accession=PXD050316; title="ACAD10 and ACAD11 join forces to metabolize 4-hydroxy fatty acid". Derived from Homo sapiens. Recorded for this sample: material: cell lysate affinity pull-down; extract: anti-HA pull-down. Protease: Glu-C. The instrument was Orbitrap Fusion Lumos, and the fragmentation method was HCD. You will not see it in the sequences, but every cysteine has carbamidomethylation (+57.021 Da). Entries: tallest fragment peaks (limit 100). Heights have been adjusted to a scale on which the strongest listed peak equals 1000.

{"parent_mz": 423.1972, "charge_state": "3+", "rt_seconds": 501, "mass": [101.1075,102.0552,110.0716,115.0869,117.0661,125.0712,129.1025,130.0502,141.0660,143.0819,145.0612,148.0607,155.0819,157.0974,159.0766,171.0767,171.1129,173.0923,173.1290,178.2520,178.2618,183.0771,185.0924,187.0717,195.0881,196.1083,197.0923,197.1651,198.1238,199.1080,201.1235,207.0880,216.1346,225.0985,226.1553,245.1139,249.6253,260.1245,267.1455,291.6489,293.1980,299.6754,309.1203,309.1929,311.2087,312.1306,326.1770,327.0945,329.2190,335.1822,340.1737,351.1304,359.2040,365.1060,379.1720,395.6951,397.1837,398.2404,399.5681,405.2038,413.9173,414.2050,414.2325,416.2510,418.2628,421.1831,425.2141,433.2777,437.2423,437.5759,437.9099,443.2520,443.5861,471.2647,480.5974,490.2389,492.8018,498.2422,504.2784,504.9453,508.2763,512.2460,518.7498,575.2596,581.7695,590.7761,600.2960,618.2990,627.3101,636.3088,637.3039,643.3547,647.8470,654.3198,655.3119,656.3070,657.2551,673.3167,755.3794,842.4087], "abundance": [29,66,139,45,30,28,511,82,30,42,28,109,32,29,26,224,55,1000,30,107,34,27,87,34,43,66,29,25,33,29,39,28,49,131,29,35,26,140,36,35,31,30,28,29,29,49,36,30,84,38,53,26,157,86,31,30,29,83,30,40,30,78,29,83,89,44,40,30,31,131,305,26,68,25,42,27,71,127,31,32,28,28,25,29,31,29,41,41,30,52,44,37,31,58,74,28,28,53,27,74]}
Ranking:
1) SGSGHSSGLGHRE (90%)
Modifications: none
Formula: C49H78N20O20
Calculated monoisotopic mass: 1266.5701 Da
Error: -0.3 ppm
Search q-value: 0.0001
From protein: Hornerin (HRNR, Q86YZ3)
Protein's organism: Homo sapiens
Observed mass: 1266.570 Da
Annotation:
y1 148.0607
y4 498.2422
y4++ 249.6253
y7 755.3794
y8 842.4087
y9++ 490.2389
y10++ 518.7498
y12++ 590.7761
b2 145.0612
b8 657.2551
y1-H2O 130.0502
y12-H2O++ 581.7695
a2 117.0661
imm(E) 102.0552
imm(H) 110.0716